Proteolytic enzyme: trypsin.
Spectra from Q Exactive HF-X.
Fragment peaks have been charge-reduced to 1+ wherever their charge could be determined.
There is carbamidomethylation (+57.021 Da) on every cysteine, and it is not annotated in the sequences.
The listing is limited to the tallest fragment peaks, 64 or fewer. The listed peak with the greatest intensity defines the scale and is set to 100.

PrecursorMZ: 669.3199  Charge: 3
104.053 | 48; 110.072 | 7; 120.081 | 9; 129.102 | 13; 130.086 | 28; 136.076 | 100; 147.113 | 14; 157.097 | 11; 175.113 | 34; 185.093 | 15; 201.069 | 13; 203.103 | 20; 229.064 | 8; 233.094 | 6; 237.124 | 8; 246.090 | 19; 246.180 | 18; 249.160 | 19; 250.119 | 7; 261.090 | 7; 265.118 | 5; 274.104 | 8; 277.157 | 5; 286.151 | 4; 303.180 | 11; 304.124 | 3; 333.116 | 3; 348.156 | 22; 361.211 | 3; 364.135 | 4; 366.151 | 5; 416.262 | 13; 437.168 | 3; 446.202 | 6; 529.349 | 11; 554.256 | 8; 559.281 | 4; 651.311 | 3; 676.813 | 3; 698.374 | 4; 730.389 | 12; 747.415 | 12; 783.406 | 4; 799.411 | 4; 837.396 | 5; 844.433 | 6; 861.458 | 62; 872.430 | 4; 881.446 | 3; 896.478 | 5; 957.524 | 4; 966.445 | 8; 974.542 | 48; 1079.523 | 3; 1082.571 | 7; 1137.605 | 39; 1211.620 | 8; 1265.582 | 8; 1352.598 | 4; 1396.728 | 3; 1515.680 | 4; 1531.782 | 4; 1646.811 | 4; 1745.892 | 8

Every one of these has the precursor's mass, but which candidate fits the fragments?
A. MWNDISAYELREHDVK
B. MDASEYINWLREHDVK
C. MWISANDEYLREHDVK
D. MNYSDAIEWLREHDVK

MNYSDAIEWLREHDVK, option D. In terms of matched b and y ions, the counts are 6 for A, 6 for B, 5 for C and 10 for D.

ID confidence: very strong
Fragment assignments:
- 104.053: immonium M
- 110.072: immonium H
- 129.102: y1-H2O
- 130.086: y1-NH3
- 136.076: immonium Y
- 147.113: y1
- 229.064: b2-NH3
- 246.090: b2
- 246.180: y2
- 274.104: int. SDA
- 361.211: y3
- 437.168: int. YSDA
- 698.374: y11++
- 783.406: y6
- 799.411: y13++
- 872.430: y14-NH3++
- 896.478: y7
- 1082.571: y8
- 1211.620: y9